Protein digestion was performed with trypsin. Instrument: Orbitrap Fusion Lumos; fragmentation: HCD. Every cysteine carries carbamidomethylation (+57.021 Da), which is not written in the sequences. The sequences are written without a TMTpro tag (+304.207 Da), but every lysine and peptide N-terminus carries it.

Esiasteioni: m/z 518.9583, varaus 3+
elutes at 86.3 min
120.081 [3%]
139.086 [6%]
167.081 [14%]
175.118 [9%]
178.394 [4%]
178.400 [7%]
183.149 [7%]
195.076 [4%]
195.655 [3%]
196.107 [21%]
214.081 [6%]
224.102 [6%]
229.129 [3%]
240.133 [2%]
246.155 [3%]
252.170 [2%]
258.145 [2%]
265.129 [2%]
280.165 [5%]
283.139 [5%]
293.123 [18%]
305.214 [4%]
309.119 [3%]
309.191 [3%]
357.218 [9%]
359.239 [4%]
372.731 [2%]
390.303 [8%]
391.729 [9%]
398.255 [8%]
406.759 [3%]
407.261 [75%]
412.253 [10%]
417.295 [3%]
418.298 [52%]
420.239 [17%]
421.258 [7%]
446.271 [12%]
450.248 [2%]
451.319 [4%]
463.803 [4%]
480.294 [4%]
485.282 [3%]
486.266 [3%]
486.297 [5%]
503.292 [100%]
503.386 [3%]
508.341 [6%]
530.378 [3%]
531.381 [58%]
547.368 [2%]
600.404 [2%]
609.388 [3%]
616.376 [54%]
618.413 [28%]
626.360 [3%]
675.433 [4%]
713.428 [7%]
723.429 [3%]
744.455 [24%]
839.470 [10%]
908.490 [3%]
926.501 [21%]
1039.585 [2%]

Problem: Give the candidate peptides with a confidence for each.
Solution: IISGS(ph)PLGSLAR
Assignment confidence: 0.99

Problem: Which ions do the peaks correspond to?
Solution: 503.292 (y5), 531.381 (b2), 616.376 (y6), 418.298 (b1), 618.413 (b3), 744.455 (b5-H3PO4), 926.501 (y10-H3PO4), 420.239 (y9-H3PO4++), 446.271 (y4), 839.470 (y9-H3PO4), 391.729 (y8-H3PO4++), 357.218 (y7++), 175.118 (y1), 390.303 (a1), 713.428 (y7), 486.297 (precursor-H3PO4+++), 359.239 (y3), 305.214 (whole tag), 675.433 (b4), 485.282 (y5-H2O), 229.129 (y2-NH3), 503.386 (a2), 486.266 (y5-NH3), 246.155 (y2), 600.404 (b3-H2O), 1039.585 (y11-H3PO4), 240.133 (internal ISG-H2O), 258.145 (internal ISG)

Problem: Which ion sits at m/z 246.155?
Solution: The identity of the m/z 246.155 peak is y2: the last 2 residues (AR), charge 1+.